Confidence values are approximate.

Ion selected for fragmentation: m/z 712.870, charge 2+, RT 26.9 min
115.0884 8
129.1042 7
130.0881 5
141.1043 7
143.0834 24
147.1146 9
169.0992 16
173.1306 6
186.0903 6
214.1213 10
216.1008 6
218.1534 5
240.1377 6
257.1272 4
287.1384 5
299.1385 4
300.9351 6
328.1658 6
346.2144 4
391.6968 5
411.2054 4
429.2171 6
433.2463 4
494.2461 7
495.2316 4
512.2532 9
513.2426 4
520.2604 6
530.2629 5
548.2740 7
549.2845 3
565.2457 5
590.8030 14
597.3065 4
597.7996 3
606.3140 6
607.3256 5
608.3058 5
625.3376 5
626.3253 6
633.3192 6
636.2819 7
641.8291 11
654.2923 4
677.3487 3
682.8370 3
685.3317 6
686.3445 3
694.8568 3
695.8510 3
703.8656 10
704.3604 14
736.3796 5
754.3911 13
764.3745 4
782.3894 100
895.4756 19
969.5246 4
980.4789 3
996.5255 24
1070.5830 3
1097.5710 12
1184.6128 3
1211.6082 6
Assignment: AAANTTLPHS(+27.99)SGAAK [85%]; AAANTTLPHSS(+27.99)GAAK [5%]
Localization is not certain.
Modifications: formylation on S10; Formula: C59H97N19O22; Theoretical neutral mass: 1423.7056 Da; Share of listed intensity explained: 74%; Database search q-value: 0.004; Neutral mass: 1423.725 Da; Order not shown by the fragments: G12-A13
Peak identities for the first candidate:
mz,ion
782.3894,y_8
996.5255,y_10
143.0834,b_2
895.4756,y_9
704.3604,prec-NH3 2+
1097.5710,y_11
641.8291,y_13 2+
214.1213,b_3
703.8656,prec-H2O 2+
512.2532,b_6-H2O
147.1146,y_1
115.0884,a_2
129.1042,y_1-H2O
548.2740,y_6
186.0903,AN internal
685.3317,y_7
216.1008,NT internal
328.1658,b_4
429.2171,b_5
626.3253,b_7-NH3
606.3140,y_12 2+
633.3192,y_13-NH3 2+
1211.6082,y_12
625.3376,b_7-H2O
218.1534,y_2
287.1384,ANT internal
530.2629,b_6
130.0881,y_1-NH3
565.2457,PHS(+27.99)SGA internal
391.6968,y_8 2+
411.2054,b_5-H2O
257.1272,AAN internal
346.2144,y_4
597.3065,y_12-H2O 2+
764.3745,y_8-H2O
433.2463,y_5
513.2426,b_6-NH3
597.7996,y_12-NH3 2+
677.3487,y_14 2+
549.2845,y_11 2+

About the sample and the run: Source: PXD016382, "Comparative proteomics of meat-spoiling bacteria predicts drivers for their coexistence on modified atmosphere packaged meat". Proteins were cut into peptides with trypsin. The peptide ions were fragmented by HCD; the mass spectrometer was Q Exactive HF-X.